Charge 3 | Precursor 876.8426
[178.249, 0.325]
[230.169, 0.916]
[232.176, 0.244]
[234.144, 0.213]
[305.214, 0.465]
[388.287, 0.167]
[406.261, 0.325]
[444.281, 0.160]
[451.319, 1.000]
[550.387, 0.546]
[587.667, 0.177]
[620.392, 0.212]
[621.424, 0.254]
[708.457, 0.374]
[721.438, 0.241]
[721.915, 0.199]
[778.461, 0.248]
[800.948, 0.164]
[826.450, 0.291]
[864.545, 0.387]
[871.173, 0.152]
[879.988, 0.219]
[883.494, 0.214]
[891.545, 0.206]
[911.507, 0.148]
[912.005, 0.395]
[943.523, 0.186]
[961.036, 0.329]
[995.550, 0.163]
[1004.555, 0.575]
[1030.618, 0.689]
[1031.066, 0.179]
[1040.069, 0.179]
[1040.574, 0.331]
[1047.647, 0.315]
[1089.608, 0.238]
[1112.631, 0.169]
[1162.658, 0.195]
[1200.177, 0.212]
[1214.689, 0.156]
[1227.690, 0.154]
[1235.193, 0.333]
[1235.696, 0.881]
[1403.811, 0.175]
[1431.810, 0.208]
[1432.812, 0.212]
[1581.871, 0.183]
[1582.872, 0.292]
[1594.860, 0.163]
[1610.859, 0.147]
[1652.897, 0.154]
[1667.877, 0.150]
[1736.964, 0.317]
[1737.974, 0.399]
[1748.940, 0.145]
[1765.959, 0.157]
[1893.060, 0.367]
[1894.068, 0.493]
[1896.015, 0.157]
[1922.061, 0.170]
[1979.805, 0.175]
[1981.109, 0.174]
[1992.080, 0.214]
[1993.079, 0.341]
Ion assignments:
305.214,cleaved tag
406.261,b1
451.319,y1
550.387,y2
620.392,b3
621.424,y3
708.457,y4
721.438,b4
778.461,b5
826.450,b13(2+)
864.545,y6
871.173,precursor-17(3+)
891.545,b6
911.507,b15(2+)
961.036,b16(2+)
995.550,b17-18(2+)
1004.555,b17(2+)
1030.618,b7-17
1031.066,b18-18(2+)
1040.069,b18(2+)
1040.574,b18(2+) iso1
1047.647,b7
1089.608,b19(2+)
1403.811,a11
1431.810,b11
1432.812,b11 iso1
1581.871,y13
1582.872,y13 iso1
1594.860,b12
1737.974,y14
Leading candidate: [+304.2071]-TTLTGLRPGTEYGIGVSAVK[+304.2071], probability 99%
Modified residues: a TMTpro tag on the N-terminus and a TMTpro tag on K20
Calculated mass: 2627.5143 Da
Precursor mass error: -3.2 ppm
Explained intensity: 52%
Bond coverage: 15 of 19
Species: Homo sapiens
Residues whose order the peaks leave open: T2-L3, P8-E11

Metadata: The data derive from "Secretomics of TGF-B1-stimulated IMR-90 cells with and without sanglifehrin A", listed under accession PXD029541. Taxon: Homo sapiens. Recorded for this sample: strain: IMR-90; material: lung fibroblast culture supernatant (secretome); method: TMT multiplexed, Orbitrap Fusion Lumos; extract: tryptic peptides. The proteins were cleaved with trypsin.